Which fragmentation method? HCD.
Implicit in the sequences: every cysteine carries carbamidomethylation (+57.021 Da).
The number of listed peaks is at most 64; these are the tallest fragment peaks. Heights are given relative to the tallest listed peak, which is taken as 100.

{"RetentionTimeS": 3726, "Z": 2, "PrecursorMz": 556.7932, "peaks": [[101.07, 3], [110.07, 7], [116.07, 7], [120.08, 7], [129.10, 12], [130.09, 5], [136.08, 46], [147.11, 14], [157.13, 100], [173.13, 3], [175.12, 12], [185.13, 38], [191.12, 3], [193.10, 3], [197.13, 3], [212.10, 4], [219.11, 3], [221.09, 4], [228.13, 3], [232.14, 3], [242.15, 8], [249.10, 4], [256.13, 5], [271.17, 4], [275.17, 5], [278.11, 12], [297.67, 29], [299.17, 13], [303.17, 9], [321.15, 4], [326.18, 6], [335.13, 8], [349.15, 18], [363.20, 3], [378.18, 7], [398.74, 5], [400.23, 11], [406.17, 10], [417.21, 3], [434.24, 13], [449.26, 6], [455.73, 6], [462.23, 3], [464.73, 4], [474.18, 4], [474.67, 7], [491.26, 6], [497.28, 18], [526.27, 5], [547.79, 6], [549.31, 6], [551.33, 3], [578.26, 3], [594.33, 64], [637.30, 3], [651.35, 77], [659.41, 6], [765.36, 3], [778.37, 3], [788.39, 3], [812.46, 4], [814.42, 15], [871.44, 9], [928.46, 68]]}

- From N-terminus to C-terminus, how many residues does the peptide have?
  It contains 12 residues.

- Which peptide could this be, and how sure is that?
  AIGGYGPPPAGR
Probability correct: 0.99
Not ruled out: nothing close

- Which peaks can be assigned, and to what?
  136.08 = Y immonium, 157.13 = a2, 175.12 = y1, 185.13 = b2, 193.10 = internal-GY-CO, 221.09 = internal-GY, 228.13 = internal-IGG, 232.14 = y2, 242.15 = b3, 271.17 = a4, 278.11 = internal-GGY, 297.67 = y6^2, 299.17 = b4, 326.18 = y7^2, 335.13 = internal-GGYG, 363.20 = internal-PPPA, 400.23 = y4, 434.24 = a5, 462.23 = b5, 464.73 = y10^2, 497.28 = y5, 547.79 = prec-H2O^2, 594.33 = y6, 651.35 = y7, 814.42 = y8, 871.44 = y9, 928.46 = y10

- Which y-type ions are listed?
  y1, y2, y4, y5, y6, y7, y8, y9 and y10.

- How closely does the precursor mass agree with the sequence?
  We calculate m/z 556.7960, so the error is -5.0 ppm.

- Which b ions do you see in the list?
  b2, b3, b4 and b5.

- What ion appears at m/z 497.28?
  The ion y5 gives the peak at m/z 497.28; it corresponds to the last 5 residues (PPAGR), charge 1+.